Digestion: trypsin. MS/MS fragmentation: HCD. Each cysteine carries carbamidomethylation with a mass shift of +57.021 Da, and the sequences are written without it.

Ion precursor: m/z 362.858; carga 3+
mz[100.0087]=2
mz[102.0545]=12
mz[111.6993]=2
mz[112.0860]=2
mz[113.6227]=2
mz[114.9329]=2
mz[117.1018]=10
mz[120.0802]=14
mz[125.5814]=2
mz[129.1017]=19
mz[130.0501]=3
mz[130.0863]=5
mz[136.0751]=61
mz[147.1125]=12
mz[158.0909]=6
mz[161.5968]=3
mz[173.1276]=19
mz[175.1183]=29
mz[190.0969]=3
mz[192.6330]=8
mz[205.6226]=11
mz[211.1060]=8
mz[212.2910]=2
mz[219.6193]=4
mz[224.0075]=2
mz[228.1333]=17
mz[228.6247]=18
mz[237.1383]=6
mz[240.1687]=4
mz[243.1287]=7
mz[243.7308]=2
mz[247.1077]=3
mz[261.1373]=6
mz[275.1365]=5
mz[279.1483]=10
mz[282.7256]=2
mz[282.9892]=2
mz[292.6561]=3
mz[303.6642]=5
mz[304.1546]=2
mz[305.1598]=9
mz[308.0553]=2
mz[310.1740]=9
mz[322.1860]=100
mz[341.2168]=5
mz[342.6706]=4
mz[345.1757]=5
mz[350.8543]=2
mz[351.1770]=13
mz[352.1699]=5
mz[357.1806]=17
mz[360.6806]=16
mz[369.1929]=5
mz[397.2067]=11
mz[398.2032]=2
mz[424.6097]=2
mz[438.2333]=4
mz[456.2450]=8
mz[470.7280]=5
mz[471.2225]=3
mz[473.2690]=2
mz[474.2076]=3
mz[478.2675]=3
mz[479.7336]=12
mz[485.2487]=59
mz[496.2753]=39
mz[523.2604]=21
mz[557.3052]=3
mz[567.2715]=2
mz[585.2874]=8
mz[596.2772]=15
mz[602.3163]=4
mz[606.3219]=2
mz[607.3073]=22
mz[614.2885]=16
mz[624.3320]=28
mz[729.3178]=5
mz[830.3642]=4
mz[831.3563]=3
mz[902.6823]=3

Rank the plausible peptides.
1) KKTDEYFR (confident)

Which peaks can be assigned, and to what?
- 322.1860: y2
- 136.0751: imm Y
- 485.2487: y3
- 175.1183: y1
- 129.1017: b2^2
- 228.6247: b4-NH3^2
- 228.1333: b4-H2O^2
- 357.1806: parent-NH3^3
- 614.2885: y4
- 596.2772: y4-H2O
- 120.0802: imm F
- 102.0545: imm E
- 479.7336: y7^2
- 305.1598: y2-NH3
- 456.2450: b4-NH3
- 585.2874: b5-NH3
- 243.1287: y3^2
- 237.1383: b4^2
- 158.0909: y1-NH3
- 470.7280: y7-H2O^2
- 729.3178: y5
- 341.2168: b3-NH3
- 345.1757: internal-KTD
- 602.3163: b5
- 240.1687: b2-NH3
- 830.3642: y6
- 161.5968: y2^2
- 471.2225: y7-NH3^2
- 292.6561: b5-H2O^2
- 112.0860: imm R-NH3
- 473.2690: b4